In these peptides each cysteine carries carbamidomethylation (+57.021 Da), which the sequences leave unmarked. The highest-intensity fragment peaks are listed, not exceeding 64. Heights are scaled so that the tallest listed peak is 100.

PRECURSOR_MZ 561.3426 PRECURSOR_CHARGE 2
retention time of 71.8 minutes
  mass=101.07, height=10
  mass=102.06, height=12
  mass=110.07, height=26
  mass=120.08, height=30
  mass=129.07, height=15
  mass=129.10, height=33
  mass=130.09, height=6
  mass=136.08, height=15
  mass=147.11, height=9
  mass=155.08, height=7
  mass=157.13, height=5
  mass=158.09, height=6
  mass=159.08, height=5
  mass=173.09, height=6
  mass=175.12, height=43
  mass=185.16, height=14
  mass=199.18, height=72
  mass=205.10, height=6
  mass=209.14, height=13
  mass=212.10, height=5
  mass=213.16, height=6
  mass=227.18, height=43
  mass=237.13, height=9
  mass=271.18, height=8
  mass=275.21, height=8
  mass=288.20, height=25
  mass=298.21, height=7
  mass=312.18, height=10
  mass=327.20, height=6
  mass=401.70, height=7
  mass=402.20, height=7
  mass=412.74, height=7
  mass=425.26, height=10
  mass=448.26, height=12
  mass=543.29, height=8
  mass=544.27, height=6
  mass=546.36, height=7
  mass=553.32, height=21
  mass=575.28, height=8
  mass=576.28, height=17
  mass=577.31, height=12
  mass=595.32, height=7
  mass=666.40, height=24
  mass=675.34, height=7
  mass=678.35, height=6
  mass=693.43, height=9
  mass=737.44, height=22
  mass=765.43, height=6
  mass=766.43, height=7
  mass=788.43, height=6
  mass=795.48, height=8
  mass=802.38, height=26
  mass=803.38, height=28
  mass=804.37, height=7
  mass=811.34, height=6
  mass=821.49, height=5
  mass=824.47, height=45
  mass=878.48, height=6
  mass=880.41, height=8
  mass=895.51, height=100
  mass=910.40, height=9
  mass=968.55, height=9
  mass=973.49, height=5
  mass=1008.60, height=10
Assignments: 175.12 -> y1 +R; 312.18 -> y2 +H; 425.26 -> y3 +I; 553.32 -> y4 +Q; 666.40 -> y5 +L; 737.44 -> y6 +A; 824.47 -> y7 +S; 412.74 -> y7^2; 895.51 -> y8 +A; 448.26 -> y8^2; 1008.60 -> y9 +L; 227.18 -> b2 +LL; 298.21 -> b3 +A; 158.09 -> y1-NH3; 878.48 -> y8-NH3; 199.18 -> a2; 159.08 -> internal AS; 101.07 -> immonium Q; 110.07 -> immonium H
ID: LLASALQIHR
Chance of being right: 0.99
Close rivals: none
Modified residues: none
Precursor error: -0.9 ppm
Cleavages seen: 9 of 9
Protein match: Ectonucleoside triphosphate diphosphohydrolase 2 (Entpd2, O55026)
Residues: 252-261
Observed mass: 1120.671 Da
Probably co-isolated: AGAESDGQFQFTGIKK (3+, m/z 561.95): 129.07 -> b2; 147.11 -> y1; 275.21 -> y2; 546.36 -> y5; 693.43 -> y6; 821.49 -> y7; 968.55 -> y8

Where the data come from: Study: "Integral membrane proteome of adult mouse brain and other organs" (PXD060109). Sample: Mus musculus. Sample conditions: genotype: wild type; material: skeletal muscle; extract: integral membrane fraction (carbonate-extracted); time: adult. Proteins were proteolysed with trypsin.